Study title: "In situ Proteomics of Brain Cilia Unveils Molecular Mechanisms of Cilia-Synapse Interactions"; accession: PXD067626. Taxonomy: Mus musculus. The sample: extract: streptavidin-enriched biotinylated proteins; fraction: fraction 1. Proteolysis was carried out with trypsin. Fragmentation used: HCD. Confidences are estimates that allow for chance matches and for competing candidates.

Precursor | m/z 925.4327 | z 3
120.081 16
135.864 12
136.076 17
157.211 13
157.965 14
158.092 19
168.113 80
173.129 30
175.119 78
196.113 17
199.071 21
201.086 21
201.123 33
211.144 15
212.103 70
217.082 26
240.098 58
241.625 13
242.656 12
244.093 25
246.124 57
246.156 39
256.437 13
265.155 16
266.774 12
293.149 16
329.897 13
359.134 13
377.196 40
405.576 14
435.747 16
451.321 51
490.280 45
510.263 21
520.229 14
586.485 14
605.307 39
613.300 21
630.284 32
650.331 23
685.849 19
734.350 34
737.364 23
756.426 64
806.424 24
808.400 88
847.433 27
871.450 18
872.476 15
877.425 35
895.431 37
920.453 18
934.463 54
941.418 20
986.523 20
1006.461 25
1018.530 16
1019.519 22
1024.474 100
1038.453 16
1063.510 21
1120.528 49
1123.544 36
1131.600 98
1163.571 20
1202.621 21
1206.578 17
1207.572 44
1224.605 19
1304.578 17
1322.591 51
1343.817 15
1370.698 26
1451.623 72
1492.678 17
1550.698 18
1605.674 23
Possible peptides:
1. (tmtpro)-TEDSASEVTVEDSGESLEDLMAR | firm
Monoisotopic mass: 2773.2772 Da; Mass error: -0.3 ppm; Matched intensity: 49%; Source protein: Ubiquitin-like modifier-activating enzyme 5 (Uba5, Q8VE47); Measured neutral mass: 2773.276 Da
Peaks accounted for:
y1	175.119
y2	246.156
y3	377.196
y4	490.280
y5	605.307
y6	734.350
y7	847.433
y8	934.463
y9	1063.510
y10	1120.528
y11	1207.572
y12	1322.591
y13	1451.623
y14	1550.698
b3	650.331
b4	737.364
b5	808.400
b6	895.431
b7	1024.474
b8	1123.544
y1-17	158.092
y12-18	1304.578
b6-18	877.425
b7-18	1006.461
b9-18	1206.578
int VT-28	173.129
int SE-18	199.071
int VT	201.123
int SE	217.082